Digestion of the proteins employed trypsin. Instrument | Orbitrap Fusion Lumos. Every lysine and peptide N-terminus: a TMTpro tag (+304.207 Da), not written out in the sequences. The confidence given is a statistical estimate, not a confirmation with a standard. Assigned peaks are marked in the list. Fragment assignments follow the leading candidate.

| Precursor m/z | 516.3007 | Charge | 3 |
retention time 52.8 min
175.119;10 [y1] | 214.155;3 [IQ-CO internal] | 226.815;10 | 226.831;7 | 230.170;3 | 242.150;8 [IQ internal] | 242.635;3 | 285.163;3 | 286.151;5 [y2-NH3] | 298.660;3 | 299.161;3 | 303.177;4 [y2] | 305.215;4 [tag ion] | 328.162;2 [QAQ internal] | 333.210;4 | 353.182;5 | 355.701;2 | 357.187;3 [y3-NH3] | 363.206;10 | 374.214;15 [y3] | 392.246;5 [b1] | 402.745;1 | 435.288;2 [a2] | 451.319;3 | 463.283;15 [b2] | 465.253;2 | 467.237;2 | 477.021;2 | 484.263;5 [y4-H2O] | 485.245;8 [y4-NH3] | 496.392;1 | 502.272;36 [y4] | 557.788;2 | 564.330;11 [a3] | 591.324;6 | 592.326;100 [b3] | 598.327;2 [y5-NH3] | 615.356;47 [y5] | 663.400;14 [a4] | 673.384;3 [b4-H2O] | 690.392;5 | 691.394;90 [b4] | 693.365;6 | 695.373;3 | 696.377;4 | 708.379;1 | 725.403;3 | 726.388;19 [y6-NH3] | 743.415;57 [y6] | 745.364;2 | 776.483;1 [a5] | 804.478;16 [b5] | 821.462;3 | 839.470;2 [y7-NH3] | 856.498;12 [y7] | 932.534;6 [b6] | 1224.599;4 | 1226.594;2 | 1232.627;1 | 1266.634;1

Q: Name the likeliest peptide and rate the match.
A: SAEVIQIQAQR - confident